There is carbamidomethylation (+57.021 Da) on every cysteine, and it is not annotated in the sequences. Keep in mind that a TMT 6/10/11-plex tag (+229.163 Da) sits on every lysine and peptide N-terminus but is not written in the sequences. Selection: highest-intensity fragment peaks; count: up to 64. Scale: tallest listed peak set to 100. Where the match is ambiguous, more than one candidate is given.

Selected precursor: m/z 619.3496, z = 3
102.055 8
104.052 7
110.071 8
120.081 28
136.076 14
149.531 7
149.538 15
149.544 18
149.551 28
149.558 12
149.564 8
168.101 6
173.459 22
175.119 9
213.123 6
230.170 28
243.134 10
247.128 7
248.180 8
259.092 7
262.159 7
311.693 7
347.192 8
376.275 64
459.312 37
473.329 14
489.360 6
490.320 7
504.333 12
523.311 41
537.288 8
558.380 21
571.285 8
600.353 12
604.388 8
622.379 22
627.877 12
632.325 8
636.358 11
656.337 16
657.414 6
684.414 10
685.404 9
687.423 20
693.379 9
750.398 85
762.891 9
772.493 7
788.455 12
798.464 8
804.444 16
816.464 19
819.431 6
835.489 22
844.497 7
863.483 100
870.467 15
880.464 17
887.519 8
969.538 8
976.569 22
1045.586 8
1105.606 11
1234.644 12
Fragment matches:
| m/z | ion |
|---|---|
| 376.275 | y1 +K |
| 523.311 | y2 +M(ox) |
| 262.159 | y2 2+ |
| 622.379 | y3 +V |
| 311.693 | y3 2+ |
| 880.464 | y5 +Q(deam)E |
| 537.288 | b3 +GYS |
| 636.358 | b4 +V |
| 693.379 | b5 +G |
| 750.398 | b6 +G |
| 863.483 | b7 +L |
| 976.569 | b8 +L |
| 1105.606 | b9 +Q(deam) |
| 1234.644 | b10 +E |
| 459.312 | y2-CH4SO |
| 558.380 | y3-CH4SO |
| 687.423 | y4-CH4SO |
| 816.464 | y5-CH4SO |
| 835.489 | a7 |
| 243.134 | int LQ(deam) |
| 259.092 | int Q(deam)E |
| 102.055 | immonium E |
| 104.052 | immonium M |
| 136.076 | immonium Y |
| 230.170 | intact tag |
Call: GYSVGGLLQ(deam)EVM(ox)K, probability 0.98
Monoisotopic mass: 1855.0167 Da | Precursor error: +5.5 ppm | Backbone bonds with an ion: 10 of 12 | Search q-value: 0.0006 | Measured neutral mass: 1855.027 Da | Residues the ladder does not order: G1-S3

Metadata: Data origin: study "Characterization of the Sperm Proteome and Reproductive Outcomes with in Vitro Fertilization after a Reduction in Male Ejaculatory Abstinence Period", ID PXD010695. Species of origin: Homo sapiens. Recorded for this sample: material: sperm from semen; clinical group: normal. Digestion was done with trypsin. Spectra were acquired by HCD fragmentation; the instrument was Orbitrap Fusion.